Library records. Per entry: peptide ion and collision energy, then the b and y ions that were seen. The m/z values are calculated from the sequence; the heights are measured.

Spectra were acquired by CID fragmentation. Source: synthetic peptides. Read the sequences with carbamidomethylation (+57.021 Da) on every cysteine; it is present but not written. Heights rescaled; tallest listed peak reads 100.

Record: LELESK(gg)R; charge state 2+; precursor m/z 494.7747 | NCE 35
175.1190 : 4% y1
243.1339 : 54% b2
356.2180 : 9% b3
373.7114 : 31% y5(2+)
417.2568 : 5% y2
438.2327 : 23% y6(2+)
485.2606 : 31% b4
504.2889 : 25% y3
572.2926 : 2% b5
633.3315 : 34% y4
746.4155 : 100% y5
814.4305 : 3% b6
875.4581 : 3% y6

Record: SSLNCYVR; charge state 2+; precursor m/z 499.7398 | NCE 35
175.1190 : 21% y1
274.1874 : 14% y2
288.1554 : 5% b3
299.1443 : 3% y4(2+)
356.1658 : 4% y5(2+)
402.1983 : 13% b4
412.7078 : 82% y6(2+)
437.2507 : 27% y3
456.2238 : 14% y7(2+)
562.2290 : 5% b5
597.2814 : 47% y4
711.3243 : 100% y5
725.2923 : 3% b6
824.4083 : 33% y6

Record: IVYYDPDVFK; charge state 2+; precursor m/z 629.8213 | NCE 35
213.1598 : 15% b2
294.1812 : 2% y2
376.2231 : 8% b3
442.2134 : 1% y7(2+)
523.7451 : 23% y8(2+)
539.2864 : 4% b4
573.2793 : 2% y9(2+)
605.3293 : 10% y5
654.3134 : 6% b5
720.3563 : 14% y6
883.4196 : 24% y7
965.4615 : 3% b8
1046.4829 : 100% y8
1145.5514 : 1% y9